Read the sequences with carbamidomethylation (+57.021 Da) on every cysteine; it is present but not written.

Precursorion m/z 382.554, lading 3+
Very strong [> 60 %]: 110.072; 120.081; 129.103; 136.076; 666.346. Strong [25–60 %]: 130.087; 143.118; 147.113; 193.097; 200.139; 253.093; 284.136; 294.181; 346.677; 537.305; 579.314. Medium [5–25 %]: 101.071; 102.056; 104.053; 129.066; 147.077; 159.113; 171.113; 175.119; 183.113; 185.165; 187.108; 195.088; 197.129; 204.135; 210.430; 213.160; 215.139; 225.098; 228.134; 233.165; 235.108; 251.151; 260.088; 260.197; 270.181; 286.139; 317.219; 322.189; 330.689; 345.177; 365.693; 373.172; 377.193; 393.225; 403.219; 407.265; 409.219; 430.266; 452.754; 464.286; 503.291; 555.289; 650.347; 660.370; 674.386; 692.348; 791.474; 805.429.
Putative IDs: {"AGLVLHSAIHGA": 0.95}
Modifications: none
Formula: C51H84N16O14
Backbone bonds with an ion: 7 of 11
Protein match: Alpha-adducin-like (LOC116296815, A0A6P8HWJ8)
Precursor neutral mass: 1144.640 Da
Assigned peaks: a2 = 101.071, imm(H) = 110.072, b2 = 129.066, y2 = 147.077, int(GLV) = 270.181, y3 = 284.136, int(AIH) = 322.189, y7^2+ = 346.677, y8^2+ = 403.219, int(LHSA) = 409.219, y9^2+ = 452.754, y6 = 555.289, y7 = 692.348, y8 = 805.429

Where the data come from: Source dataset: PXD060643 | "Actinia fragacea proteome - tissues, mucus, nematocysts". Sampled organism(s): Actinia fragacea. Proteome survey of the sea anemone Actinia fragacea, comparing the venomous nematocyst extract with four tissues (acrorhagi, tentacles, mesenteric filaments, column) and mucus secretion. Nematocysts were isolated from pooled tentacles of specimen batches, and tissues and mucus were dissected from three specimens, to catalogue toxins, antimicrobial peptides and other bioactive proteins. Cleaved with trypsin. Acquisition: HCD on Q Exactive HF.